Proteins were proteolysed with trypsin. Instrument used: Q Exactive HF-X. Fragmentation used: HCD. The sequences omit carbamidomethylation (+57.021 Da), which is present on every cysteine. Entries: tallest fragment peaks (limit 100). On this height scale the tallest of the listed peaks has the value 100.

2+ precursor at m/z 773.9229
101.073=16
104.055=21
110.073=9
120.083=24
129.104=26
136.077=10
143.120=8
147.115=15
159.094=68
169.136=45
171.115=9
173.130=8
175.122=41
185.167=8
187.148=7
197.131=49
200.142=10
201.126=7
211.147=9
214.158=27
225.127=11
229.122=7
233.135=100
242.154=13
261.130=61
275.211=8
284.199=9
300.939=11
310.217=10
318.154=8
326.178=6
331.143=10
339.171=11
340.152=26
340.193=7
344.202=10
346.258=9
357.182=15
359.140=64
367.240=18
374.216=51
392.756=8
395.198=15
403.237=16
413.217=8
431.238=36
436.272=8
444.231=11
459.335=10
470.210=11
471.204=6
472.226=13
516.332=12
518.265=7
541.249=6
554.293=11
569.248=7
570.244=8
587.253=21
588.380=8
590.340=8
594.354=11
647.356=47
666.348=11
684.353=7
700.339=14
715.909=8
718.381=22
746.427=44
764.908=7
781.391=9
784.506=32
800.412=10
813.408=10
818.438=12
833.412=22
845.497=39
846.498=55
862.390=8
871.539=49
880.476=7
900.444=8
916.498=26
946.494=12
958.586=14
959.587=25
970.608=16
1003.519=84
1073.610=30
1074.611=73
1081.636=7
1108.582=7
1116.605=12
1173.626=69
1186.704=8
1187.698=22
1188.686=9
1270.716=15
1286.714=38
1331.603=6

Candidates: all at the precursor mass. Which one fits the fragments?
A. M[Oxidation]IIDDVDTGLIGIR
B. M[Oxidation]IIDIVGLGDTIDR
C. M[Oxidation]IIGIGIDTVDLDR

Answer C: M[Oxidation]IIGIGIDTVDLDR.

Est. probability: 99%
Peak annotations: {"104.055": "M immonium", "175.122": "y1", "197.131": "b2-CH4SO", "233.135": "a2", "261.130": "b2", "284.199": "int IIG", "310.217": "b3-CH4SO", "367.240": "b4-CH4SO", "374.216": "b3", "403.237": "y3", "431.238": "b4", "518.265": "y4", "718.381": "y6", "833.412": "y7", "946.494": "y8", "1003.519": "y9", "1116.605": "y10", "1173.626": "y11", "1286.714": "y12"}